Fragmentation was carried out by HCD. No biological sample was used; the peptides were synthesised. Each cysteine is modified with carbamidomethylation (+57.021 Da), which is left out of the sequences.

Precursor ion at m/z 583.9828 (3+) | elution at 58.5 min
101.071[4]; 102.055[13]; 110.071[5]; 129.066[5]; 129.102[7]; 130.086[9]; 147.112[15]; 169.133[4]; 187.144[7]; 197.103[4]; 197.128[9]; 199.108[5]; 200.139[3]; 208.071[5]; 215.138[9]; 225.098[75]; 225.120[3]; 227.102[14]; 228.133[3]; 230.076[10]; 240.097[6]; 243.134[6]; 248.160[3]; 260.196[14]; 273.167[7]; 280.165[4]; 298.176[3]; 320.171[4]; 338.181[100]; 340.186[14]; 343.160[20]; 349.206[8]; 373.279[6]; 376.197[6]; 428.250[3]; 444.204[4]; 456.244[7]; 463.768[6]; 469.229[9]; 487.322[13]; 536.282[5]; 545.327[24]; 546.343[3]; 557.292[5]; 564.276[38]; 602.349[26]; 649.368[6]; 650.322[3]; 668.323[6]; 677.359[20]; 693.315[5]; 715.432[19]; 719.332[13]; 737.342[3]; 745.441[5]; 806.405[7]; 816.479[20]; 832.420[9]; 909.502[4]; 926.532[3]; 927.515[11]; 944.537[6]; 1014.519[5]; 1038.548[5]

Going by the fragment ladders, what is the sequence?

The precursor ion at m/z 583.9828 carries charge 3+, so its neutral mass is 1748.927 Da.

Start at 19.018 (water plus a proton) and follow the y series from the C-terminus:
y1 147.112: +128.094 = K
y2 260.196: +113.084 = L/I
y3 373.279: +113.083 = L/I
y4 487.322: +114.043 = N
y5 602.349: +115.027 = D
y6 715.432: +113.083 = L/I
y7 816.479: +101.047 = T
y8 944.537: +128.058 = Q
Interval from the last y ion to the full peptide (MH+): 805.40 = residues left unassigned

Take a proton (1.007) as the start and read the b series from the N-terminus:
b2 225.098: +224.091 = a gap consistent with H + S
b3 338.181: +113.083 = L/I
b5 564.276: +226.095 = a gap consistent with E + P
b6 677.359: +113.083 = L/I
b7 806.405: +129.046 = E

Combined: {224.091}L{226.095}LEQTLDNLLK. These steps give only the mass of each gap. L is written for L/I.

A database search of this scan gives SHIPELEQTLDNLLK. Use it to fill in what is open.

224.091 Da is SH, whose residues add up to 224.091.
226.095 Da is PE, whose residues add up to 226.095.
Calculated mass 1748.931 Da; observed 1748.927 Da.

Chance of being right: 99%
Peaks accounted for:
* 101.071 = imm(Q)
* 102.055 = imm(E)
* 110.071 = imm(H)
* 129.102 = y1-18
* 130.086 = y1-17
* 147.112 = y1
* 187.144 = y3^2+
* 197.103 = a2
* 197.128 = internal-TL-18
* 199.108 = internal-PE-28
* 200.139 = internal-NL-28
* 215.138 = internal-TL
* 225.098 = b2
* 227.102 = internal-PE
* 228.133 = internal-NL
* 230.076 = internal-DN
* 243.134 = internal-EL
* 260.196 = y2
* 320.171 = b3-18
* 338.181 = b3
* 340.186 = internal-IPE
* 343.160 = internal-LDN
* 373.279 = y3
* 444.204 = internal-TLDN
* 456.244 = internal-LDNL
* 463.768 = y8-18^2+
* 469.229 = internal-PELE
* 487.322 = y4
* 536.282 = a5
* 564.276 = b5
* 602.349 = y5
* 649.368 = a6
* 677.359 = b6
* 715.432 = y6
* 806.405 = b7
* 816.479 = y7
* 926.532 = y8-18
* 927.515 = y8-17
* 944.537 = y8